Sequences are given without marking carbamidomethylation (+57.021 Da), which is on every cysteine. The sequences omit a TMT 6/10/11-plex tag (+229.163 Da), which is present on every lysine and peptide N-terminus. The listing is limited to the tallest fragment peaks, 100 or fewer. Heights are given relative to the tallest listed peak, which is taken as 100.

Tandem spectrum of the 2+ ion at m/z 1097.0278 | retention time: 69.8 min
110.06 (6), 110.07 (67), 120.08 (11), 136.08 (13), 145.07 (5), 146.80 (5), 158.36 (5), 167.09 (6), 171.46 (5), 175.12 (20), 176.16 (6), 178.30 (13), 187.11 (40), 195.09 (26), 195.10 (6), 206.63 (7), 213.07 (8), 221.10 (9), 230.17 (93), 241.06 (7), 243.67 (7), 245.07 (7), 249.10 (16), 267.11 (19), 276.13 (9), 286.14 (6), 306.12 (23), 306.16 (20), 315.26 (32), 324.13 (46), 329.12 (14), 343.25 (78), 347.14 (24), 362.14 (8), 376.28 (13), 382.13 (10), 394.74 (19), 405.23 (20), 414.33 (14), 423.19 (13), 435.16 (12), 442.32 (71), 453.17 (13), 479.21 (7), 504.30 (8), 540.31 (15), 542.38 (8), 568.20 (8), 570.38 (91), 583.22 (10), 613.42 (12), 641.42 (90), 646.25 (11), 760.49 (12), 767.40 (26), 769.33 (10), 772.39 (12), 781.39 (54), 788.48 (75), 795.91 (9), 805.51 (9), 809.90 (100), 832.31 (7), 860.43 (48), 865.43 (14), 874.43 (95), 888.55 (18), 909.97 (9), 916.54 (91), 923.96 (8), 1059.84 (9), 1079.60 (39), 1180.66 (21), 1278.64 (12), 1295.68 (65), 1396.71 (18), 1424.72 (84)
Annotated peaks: 110.07 is imm(H); 120.08 is imm(F); 136.08 is imm(Y); 167.09 is internal HG-CO; 187.11 is y2; 195.09 is internal HG; 230.17 is intact tag; 249.10 is internal EH-H2O; 267.11 is internal EH; 276.13 is internal FQ; 306.12 is internal EHG-H2O; 315.26 is a1; 324.13 is internal EHG; 329.12 is y3-H2O; 343.25 is b1; 347.14 is y3; 382.13 is internal DEH; 414.33 is a2; 423.19 is internal HGEV; 442.32 is b2; 453.17 is internal EHGE; 542.38 is a3; 570.38 is b3; 641.42 is b4; 760.49 is a5; 769.33 is y7; 772.39 is b11-H2O^2; 781.39 is b11^2; 788.48 is b5; 809.90 is b12^2; 865.43 is b13-H2O^2; 874.43 is b13^2; 888.55 is a6; 916.54 is b6; 923.96 is b14^2; 1079.60 is b7; 1180.66 is b8; 1295.68 is b9; 1424.72 is b10
Best candidate: LVQAFQYTDEHGEVCPA (confident)
PTMs: only the fixed ones; Chemical formula: C94[13C]4H146N23[15N]O31S; Matched intensity: 78%; Bonds covered: 15 of 16; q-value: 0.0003; Precursor neutral mass: 2192.041 Da; Cleavage: one end was not made by the enzyme

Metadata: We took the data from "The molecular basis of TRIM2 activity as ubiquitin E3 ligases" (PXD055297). The study covers Homo sapiens and Mus musculus. Recorded for this sample: method: TMT isobaric labelling, high pH reversed-phase fractionation, nanoLC-MS/MS DDA; fraction: fraction 11. Proteins were subjected to digestion with trypsin. These are HCD spectra.